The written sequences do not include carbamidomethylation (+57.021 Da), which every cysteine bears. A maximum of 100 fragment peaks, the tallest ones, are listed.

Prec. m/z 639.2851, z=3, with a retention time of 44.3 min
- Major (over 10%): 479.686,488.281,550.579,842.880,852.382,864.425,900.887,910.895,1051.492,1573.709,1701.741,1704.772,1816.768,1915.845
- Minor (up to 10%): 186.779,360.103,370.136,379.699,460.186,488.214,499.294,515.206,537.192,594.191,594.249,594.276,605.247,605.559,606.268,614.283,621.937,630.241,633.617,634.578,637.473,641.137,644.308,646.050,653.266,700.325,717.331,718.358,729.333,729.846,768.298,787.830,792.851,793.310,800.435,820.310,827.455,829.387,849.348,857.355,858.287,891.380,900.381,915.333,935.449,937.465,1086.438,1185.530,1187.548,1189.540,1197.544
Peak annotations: 488.281 is y4 | 864.425 is y7 | 935.449 is y8 | 1187.548 is y10 | 594.276 is y10(2+) | 729.333 is y13(2+) | 1701.741 is y15 | 1816.768 is y16 | 630.241 is b6 | 700.325 is y6-NH3 | 900.381 is y16-NH3(2+) | 849.348 is b8-NH3 | 633.617 is precursor-NH3(3+) | 1915.845 is precursor | 360.103 is int(DED)
Rank 1: VDEDGNVHDAFNDAELR
Conf.: secure
Molecular formula: C79H118N24O32; Calculated monoisotopic mass: 1914.8344 Da; Precursor mass error: -0.5 ppm; Share of listed intensity explained: 48%; Source protein: Lysine--tRNA ligase (lysS, A0A1M6S5N8); Protein positions: 144-160; Species: Flavobacterium johnsoniae; Neutral mass: 1914.833 Da; Order not fixed by the main ion series: E3-D4, G5-N6, H8-D9, F11-D13, A14-R17

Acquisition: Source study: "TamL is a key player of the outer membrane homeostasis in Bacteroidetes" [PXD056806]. The material is from Flavobacterium johnsoniae. Conditions of this sample: medium: CYE medium. Enzyme used for proteolysis: trypsin. The spectra were recorded on timsTOF Pro.